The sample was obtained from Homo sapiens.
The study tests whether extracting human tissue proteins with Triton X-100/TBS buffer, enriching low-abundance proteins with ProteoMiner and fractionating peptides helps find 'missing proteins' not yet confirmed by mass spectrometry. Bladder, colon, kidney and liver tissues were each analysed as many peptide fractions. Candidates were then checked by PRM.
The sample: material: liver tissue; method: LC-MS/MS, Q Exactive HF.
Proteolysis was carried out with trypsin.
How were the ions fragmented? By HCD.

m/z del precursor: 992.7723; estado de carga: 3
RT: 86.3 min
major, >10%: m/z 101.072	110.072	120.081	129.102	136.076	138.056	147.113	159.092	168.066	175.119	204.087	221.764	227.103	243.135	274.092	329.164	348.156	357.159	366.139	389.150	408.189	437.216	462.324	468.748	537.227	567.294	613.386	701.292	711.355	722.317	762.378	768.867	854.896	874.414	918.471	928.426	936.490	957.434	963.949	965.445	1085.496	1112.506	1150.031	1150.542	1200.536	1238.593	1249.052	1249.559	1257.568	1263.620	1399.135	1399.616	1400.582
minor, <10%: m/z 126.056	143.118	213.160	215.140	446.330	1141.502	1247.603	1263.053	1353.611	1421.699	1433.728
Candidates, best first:
1. [Acetyl]-M[Oxidation]C[Carbamidomethyl]INTEWGAFGDDGALEDIRTEFDR (high, 90%)
Mods: acetylation on the N-terminus, oxidation on M1 and carbamidomethylation on C2
Formula: C126H186N34O46S2
Precursor mass error: +8.4 ppm
Observed mass: 2975.295 Da
Order not shown by the fragments: M1-I3, W7-G8, G11-D12, G14-D18, I19-E22, F23-D24
Annotated peaks:
imm F	120.081
imm W	159.092
y(1)	175.119
int(LE-CO)	215.140
int(LE)	243.135
y(3)	437.216
y(7)²⁺	468.748
y(12)²⁺	711.355
y(13)²⁺	768.867
y(15)²⁺	854.896
y(7)-H2O	918.471
y(16)²⁺	928.426
y(7)	936.490
y(17)²⁺	963.949
y(19)²⁺	1085.496
y(20)-NH3²⁺	1141.502
y(20)²⁺	1150.031
y(21)²⁺	1200.536
y(22)-NH3²⁺	1249.052
y(22)-NH3²⁺ iso1	1249.559
y(22)²⁺	1257.568
y(12)	1421.699